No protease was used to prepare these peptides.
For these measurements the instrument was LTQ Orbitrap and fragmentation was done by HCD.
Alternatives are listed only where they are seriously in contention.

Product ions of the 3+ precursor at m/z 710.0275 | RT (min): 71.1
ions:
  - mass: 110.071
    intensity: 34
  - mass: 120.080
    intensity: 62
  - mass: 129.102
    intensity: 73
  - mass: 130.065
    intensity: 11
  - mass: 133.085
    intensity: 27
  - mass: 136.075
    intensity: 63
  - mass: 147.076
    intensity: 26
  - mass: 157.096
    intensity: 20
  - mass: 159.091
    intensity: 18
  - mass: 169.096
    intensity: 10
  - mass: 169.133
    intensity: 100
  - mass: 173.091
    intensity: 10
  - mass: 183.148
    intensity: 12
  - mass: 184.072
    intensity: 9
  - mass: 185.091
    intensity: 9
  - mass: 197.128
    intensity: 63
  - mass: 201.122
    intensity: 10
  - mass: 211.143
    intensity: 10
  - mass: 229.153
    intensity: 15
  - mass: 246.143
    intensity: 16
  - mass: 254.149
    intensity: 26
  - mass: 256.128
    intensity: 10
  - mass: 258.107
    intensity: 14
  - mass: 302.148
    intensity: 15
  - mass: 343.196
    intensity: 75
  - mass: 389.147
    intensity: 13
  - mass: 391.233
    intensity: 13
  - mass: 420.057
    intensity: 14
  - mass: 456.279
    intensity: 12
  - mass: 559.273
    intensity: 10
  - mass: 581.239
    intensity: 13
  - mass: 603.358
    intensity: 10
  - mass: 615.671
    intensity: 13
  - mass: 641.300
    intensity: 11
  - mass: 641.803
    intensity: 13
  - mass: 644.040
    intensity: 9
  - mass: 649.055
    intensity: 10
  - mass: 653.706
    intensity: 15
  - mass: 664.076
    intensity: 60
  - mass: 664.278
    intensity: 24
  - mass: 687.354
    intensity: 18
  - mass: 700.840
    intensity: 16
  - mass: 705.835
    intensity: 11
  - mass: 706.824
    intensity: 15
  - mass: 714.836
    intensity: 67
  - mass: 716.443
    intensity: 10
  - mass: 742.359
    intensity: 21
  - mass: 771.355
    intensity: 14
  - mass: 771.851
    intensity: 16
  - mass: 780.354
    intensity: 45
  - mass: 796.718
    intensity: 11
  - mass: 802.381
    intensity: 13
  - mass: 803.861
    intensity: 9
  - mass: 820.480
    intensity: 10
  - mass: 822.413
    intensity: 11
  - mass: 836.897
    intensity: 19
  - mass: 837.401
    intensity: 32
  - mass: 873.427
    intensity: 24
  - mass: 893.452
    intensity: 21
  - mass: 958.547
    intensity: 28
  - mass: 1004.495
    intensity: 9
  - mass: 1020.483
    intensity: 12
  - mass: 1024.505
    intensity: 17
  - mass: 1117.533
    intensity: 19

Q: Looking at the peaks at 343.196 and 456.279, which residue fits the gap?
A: The spacing comes out at 113.083. That corresponds to leucine or isoleucine (L/I), residue mass 113.084.

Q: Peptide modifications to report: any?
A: No modification to report.

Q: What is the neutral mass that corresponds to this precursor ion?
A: By the relation M = (m/z − 1.00728) × 3, M is 2127.061 Da.

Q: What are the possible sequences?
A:
1. GGSHAGNKLAMQEFMILPVGA	0.99

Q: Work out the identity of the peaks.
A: 343.196 [y4] | 714.836 [b14(2+)] | 120.080 [imm(F)] | 780.354 [b15(2+)] | 110.071 [imm(H)] | 837.401 [b16(2+) 13C] | 254.149 [internal PVG] | 147.076 [y2] | 893.452 [b10] | 836.897 [b16(2+)] | 246.143 [y3] | 771.851 [b15-18(2+) 13C] | 771.355 [b15-18(2+)] | 389.147 [internal MQE] | 581.239 [b7] | 641.803 [b13(2+) 13C] | 456.279 [y5] | 705.835 [b14-18(2+)] | 822.413 [b9] | 641.300 [b13(2+)] | 184.072 [b3-18]

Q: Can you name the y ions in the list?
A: y2, y3, y4 and y5.